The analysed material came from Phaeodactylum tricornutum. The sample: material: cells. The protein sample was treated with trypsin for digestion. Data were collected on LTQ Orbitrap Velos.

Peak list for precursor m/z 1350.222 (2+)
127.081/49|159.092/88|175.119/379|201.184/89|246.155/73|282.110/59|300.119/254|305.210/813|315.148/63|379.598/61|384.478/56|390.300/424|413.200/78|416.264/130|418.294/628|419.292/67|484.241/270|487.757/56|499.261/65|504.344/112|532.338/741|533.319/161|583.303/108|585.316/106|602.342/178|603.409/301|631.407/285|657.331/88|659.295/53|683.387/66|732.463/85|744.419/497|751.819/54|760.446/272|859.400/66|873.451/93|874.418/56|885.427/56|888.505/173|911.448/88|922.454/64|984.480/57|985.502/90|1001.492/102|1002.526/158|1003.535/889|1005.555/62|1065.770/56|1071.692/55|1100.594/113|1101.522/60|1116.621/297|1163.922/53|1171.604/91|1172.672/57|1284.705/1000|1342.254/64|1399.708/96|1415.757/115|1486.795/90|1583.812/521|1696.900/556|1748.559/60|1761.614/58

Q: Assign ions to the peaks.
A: 159.092 = immonium W, 175.119 = y1, 246.155 = y2, 282.110 = internal PSD-H2O, 300.119 = internal PSD, 305.210 = cleaved tag, 390.300 = a1, 413.200 = internal DLPS, 416.264 = y4, 418.294 = b1, 484.241 = internal PSDLA, 504.344 = a2, 532.338 = b2, 585.316 = y5-NH3, 602.342 = y5, 603.409 = a3, 631.407 = b3, 744.419 = y7, 760.446 = b4, 873.451 = y8, 888.505 = b5, 984.480 = y9-NH3, 1003.535 = b6, 1100.594 = y10, 1116.621 = b7, 1171.604 = y11, 1284.705 = y12, 1399.708 = y13, 1415.757 = b10, 1583.812 = y15, 1696.900 = y16

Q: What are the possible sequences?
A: [+304.2054]-INVEQDLPSDLAVQEAAWGLAR (very strong, 99%)

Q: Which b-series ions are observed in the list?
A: b1, b2, b3, b4, b5, b6, b7 and b10.

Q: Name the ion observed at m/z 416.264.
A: m/z 416.264, ion y4, the last 4 residues (GLAR), charge 1+.